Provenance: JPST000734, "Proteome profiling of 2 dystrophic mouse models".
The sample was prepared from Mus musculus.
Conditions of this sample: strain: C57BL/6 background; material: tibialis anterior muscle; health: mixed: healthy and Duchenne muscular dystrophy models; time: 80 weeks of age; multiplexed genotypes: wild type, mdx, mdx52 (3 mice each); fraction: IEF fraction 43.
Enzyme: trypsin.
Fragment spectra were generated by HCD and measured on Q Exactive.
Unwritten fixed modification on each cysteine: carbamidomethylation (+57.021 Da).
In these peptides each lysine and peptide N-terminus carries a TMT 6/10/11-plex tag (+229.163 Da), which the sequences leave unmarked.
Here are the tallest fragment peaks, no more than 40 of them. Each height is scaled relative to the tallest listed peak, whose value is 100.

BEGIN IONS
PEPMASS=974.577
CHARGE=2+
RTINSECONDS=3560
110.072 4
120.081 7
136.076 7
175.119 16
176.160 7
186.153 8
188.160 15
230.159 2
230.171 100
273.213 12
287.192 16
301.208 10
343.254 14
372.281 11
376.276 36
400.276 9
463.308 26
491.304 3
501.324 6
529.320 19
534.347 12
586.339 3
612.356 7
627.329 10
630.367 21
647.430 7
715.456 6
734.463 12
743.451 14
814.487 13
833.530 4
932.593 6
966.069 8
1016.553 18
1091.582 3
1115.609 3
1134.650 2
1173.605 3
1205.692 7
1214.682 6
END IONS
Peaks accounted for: y1 376.276; y2 463.308; y3 534.347; y4 647.430; y5 734.463; y6 833.530; y7 932.593; y9 1134.650; y10 1205.692; b1 287.192; b2 400.276; b3 529.320; b4 630.367; b5 743.451; b6 814.487; b8 1016.553; b9 1115.609; b10 1214.682; b4-H2O 612.356; a2 372.281; a3 501.324; a5 715.456; p-NH3(2+) 966.069; tag ion 230.171
Possible identities:
* GLETIASDVVSLASK | 99%
Mods: only the fixed ones; Matched intensity: 75%; Bonds covered: 13 of 14; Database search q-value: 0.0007; Source protein: Dihydrolipoyllysine-residue acetyltransferase component of pyruvate dehydrogenase complex, mitochondrial (Dlat, Q8BMF4); Taxon: Mus musculus; Precursor neutral mass: 1947.139 Da; Stretches of unproven order: S7-D8